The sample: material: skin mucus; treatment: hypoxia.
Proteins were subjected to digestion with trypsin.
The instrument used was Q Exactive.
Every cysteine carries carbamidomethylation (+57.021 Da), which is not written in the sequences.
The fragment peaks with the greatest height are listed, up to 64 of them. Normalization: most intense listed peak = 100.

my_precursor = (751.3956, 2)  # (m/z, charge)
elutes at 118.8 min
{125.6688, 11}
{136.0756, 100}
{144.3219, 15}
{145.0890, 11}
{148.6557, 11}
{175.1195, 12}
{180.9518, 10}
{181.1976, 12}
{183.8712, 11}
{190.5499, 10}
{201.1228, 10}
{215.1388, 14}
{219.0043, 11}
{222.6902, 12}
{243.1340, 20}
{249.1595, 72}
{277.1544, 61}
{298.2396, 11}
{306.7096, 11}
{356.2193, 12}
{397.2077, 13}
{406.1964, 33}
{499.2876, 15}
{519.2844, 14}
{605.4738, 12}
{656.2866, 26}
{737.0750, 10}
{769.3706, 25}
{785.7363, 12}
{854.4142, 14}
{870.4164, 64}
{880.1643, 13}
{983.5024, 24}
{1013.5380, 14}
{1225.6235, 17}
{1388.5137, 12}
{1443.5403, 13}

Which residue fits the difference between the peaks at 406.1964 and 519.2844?
The interval measures 113.0880 and matches leucine or isoleucine (L/I), residue mass 113.0841.

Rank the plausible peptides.
YLELLTLSGDYSK
Probability correct: 99%

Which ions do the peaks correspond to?
397.2077  y3
656.2866  y6
769.3706  y7
870.4164  y8
983.5024  y9
1225.6235  y11
277.1544  b2
406.1964  b3
519.2844  b4
249.1595  a2
201.1228  internal LS
215.1388  internal LT
243.1340  internal LE
356.2193  internal LEL
136.0756  imm. Y

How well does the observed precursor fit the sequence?
Since the calculated m/z is 751.3929, the error works out to +3.6 ppm.

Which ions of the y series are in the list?
y3, y6, y7, y8, y9 and y11.